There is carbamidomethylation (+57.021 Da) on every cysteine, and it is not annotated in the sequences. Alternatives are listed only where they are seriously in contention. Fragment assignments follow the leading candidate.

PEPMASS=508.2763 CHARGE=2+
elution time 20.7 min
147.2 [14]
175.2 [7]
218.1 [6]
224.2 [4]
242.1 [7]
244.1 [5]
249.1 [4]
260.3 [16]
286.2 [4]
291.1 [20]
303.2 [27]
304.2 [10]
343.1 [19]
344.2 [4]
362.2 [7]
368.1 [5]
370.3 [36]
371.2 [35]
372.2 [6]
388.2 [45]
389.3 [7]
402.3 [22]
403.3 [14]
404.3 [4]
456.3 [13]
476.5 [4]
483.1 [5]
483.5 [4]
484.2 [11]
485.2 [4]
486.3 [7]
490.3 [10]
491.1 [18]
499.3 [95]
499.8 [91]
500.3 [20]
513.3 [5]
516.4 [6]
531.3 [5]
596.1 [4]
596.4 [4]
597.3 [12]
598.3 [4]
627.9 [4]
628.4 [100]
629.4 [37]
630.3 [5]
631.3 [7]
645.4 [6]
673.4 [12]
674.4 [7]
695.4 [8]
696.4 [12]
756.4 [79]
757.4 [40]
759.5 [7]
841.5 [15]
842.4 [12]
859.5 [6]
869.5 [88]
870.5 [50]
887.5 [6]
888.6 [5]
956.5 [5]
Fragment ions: 147.2 (y1) | 260.3 (y2) | 388.2 (y3) | 673.4 (y6) | 859.5 (y8) | 343.1 (b3) | 456.3 (b4) | 513.3 (b5) | 628.4 (b6) | 756.4 (b7) | 869.5 (b8) | 242.1 (y2-18) | 370.3 (y3-18) | 486.3 (y4-17) | 841.5 (a8 or y8-18) | 499.3 (precursor-18(2+)) | 389.3 (y3 isotope) | 629.4 (b6 isotope) | 757.4 (b7 isotope) | 870.5 (b8 isotope)
Best match: RGELGDQIK (prob. 0.99)
Elemental formula: C42H74N14O15 | Theoretical neutral mass: 1014.5458 Da | Bond coverage: 7 of 8 | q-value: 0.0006 | Protein match: TolA protein (AB1Y20_022937, A0AB34JES2) | Residues whose order the peaks leave open: G2-E3

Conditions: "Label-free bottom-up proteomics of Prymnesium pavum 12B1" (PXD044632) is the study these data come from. Sample source (organism): Prymnesium parvum. The sample: strain: 12B1; material: lyophilized cell pellet; extract: tryptic peptides (urea/SDS lysate). Digested with trypsin. Run on Orbitrap Fusion, fragmented with CID. Fragments were measured at unit resolution, so match them within 0.5 m/z.